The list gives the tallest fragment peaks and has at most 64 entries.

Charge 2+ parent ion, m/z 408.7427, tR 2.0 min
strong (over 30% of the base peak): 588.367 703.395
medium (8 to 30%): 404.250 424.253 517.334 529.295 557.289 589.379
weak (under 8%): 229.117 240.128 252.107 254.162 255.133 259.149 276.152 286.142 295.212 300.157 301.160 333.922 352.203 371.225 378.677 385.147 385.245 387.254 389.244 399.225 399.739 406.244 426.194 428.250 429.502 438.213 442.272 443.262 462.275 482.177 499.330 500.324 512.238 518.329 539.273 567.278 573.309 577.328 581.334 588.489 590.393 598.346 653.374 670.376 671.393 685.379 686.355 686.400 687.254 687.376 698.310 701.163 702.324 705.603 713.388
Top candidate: [Acetyl]-SVAKLEK (prob. 0.55); EVAKLEK (prob. 0.25)
More than one peptide fits the precursor and some of the fragments.
Observed mass: 815.471 Da
Interpreted peaks (best match):
- 276.15: y2 +EK
- 389.24: y3 +L
- 517.33: y4 +K
- 588.37: y5 +A
- 229.12: b2 +[Acetyl]-SV
- 300.16: b3 +A
- 428.25: b4 +K
- 670.38: b6 +LE
- 371.23: y3-H2O
- 499.33: y4-H2O
- 399.74: parent-H2O++

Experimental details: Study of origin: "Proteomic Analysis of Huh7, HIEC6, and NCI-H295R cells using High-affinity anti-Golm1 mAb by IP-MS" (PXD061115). The sample material stems from Homo sapiens. The protein sample was treated with trypsin for digestion. The instrument used was Bruker Daltonics timsTOF series.